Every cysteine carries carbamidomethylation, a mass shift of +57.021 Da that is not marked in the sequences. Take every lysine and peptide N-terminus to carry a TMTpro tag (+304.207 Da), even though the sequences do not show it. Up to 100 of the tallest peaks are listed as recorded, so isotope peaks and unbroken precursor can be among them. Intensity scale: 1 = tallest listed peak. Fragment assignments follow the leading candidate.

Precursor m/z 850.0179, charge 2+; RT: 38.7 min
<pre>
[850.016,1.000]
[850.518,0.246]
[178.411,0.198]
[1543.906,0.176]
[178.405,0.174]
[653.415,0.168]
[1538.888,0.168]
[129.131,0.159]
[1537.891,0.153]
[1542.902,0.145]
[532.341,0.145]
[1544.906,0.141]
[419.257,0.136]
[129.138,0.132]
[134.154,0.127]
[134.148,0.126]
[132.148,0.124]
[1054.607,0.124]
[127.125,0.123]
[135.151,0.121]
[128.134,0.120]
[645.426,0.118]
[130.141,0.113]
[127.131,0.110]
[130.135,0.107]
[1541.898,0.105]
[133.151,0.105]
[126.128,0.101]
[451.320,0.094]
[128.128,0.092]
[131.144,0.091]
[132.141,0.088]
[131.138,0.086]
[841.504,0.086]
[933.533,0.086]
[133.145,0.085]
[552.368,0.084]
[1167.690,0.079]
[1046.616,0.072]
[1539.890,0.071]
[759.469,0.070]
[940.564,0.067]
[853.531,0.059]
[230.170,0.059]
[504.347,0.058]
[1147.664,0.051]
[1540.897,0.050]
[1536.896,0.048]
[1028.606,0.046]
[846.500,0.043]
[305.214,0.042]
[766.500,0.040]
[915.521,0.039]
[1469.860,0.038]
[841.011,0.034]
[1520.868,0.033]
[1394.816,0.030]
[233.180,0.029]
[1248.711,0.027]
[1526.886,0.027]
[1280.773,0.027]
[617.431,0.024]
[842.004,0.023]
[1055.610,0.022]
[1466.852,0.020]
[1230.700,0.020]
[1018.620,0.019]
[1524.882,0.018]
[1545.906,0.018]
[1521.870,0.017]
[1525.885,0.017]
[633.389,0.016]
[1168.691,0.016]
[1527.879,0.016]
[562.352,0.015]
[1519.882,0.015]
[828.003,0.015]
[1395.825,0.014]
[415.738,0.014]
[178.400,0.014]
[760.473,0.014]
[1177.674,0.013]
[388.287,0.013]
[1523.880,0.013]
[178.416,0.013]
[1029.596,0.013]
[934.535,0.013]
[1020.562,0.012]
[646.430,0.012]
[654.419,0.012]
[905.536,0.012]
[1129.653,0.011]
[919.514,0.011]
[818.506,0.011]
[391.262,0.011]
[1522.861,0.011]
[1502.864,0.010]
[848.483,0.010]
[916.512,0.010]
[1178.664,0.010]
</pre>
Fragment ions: 126.128 is reporter ion, 127.125 is reporter ion, 127.131 is reporter ion, 128.128 is reporter ion, 128.134 is reporter ion, 129.131 is reporter ion, 129.138 is reporter ion, 130.135 is reporter ion, 130.141 is reporter ion, 131.138 is reporter ion, 131.144 is reporter ion, 132.141 is reporter ion, 132.148 is reporter ion, 133.145 is reporter ion, 133.151 is reporter ion, 134.148 is reporter ion, 134.154 is reporter ion, 135.151 is reporter ion, 305.214 is whole tag, 391.262 is a1, 419.257 is b1, 451.320 is y1, 504.347 is a2, 532.341 is b2, 552.368 is y2, 617.431 is a3, 645.426 is b3, 646.430 is b3 isotope, 653.415 is y3, 654.419 is y3 isotope, 759.469 is b4, 760.473 is b4 isotope, 766.500 is y4, 818.506 is a5, 841.011 is parent-H2O++, 841.504 is parent-NH3++, 842.004 is parent-NH3++ isotope, 846.500 is b5, 850.016 is parent++, 850.518 is parent++ isotope, 853.531 is y5, 905.536 is a6, 915.521 is b6-H2O, 916.512 is b6-NH3, 933.533 is b6, 934.535 is b6 isotope, 940.564 is y6, 1018.620 is a7, 1028.606 is b7-H2O, 1029.596 is b7-NH3, 1046.616 is b7, 1054.607 is y7, 1055.610 is y7 isotope, 1129.653 is b8-H2O, 1147.664 is b8, 1167.690 is y8, 1168.691 is y8 isotope, 1230.700 is b9-H2O, 1248.711 is b9, 1280.773 is y9
ID: NIINSSITTK
Confidence in the match: 0.99
Calculated monoisotopic mass: 1698.0173 Da; Mass error: +2.3 ppm; Share of listed intensity explained: 73%; Backbone bonds with an ion: 9 of 9; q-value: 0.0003; Peptide ends: one end was not made by the enzyme

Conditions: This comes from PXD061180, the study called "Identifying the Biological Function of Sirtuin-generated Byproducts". Organism: Homo sapiens. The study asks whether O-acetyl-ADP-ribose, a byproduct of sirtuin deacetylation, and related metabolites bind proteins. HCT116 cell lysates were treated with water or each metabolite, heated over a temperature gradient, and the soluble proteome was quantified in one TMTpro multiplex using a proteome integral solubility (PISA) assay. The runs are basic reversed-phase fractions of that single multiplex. Recorded for this sample: strain: HCT116; material: cell lysate; extract: soluble fraction after 48-58 °C heat gradient; multiplexed treatments: water control, O-acetyl-ADP-ribose, ADP-ribose, nicotinamide, NAD, AMP (1 mM each). Proteolysis: trypsin. Acquisition: HCD on Orbitrap Fusion Lumos.